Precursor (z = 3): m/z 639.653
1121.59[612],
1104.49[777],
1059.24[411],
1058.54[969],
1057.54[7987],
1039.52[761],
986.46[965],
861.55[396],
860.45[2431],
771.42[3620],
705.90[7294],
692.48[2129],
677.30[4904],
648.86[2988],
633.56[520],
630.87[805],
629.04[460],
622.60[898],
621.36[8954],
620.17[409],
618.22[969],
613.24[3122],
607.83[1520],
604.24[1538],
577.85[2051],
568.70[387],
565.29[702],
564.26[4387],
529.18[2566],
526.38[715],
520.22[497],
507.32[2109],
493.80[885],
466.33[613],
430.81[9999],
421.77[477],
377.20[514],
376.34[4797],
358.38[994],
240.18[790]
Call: [TMT6plex]-GAPADDDDAPAAGGMK[TMT6plex]
Confidence: firm, 99%
PTMs: a TMT 6/10/11-plex tag on the N-terminus and a TMT 6/10/11-plex tag on K16
Matched intensity: 90%
Bond coverage: 9 of 15
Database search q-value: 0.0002
From protein: DEAD-box ATP-dependent RNA helicase 28 (PAPYR_582, A0ABQ8UTZ3)
Protein positions: 684-699
Residues the ladder does not order: G1-A4
Ions assigned: y7++ 430.81, y4+ 621.36, b9+ 1057.54, b14++ 705.90, b13++ 677.30, y1+ 376.34, y3+ 564.26, b15++ 771.42, b11++ 613.24, b12++ 648.86, b9++ 529.18, y7+ 860.45, y5+ 692.48, y2+ 507.32, b10++ 577.85, b11-H2O++ or y4-NH3+ 604.24, b2+ or y1-H2O+ 358.38, b9+ M+1 1058.54, b8+ 986.46, b8++ 493.80, b9-H2O+ 1039.52, b4+ 526.38, y3+ M+1 565.29, y8++ 466.33, y1+ M+1 377.20, b9-H2O++ 520.22, y7+ M+1 861.55, b10-H2O++ 568.70

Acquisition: This sample is of Paratrimastix pyriformis origin. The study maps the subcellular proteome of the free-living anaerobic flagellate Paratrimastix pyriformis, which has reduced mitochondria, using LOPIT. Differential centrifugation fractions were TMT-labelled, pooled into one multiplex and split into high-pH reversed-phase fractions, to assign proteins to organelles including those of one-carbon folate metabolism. Digestion of the proteins employed trypsin. Note that the data were acquired on Orbitrap Fusion with CID fragmentation. Fragments were measured at unit resolution, so match them within 0.5 m/z.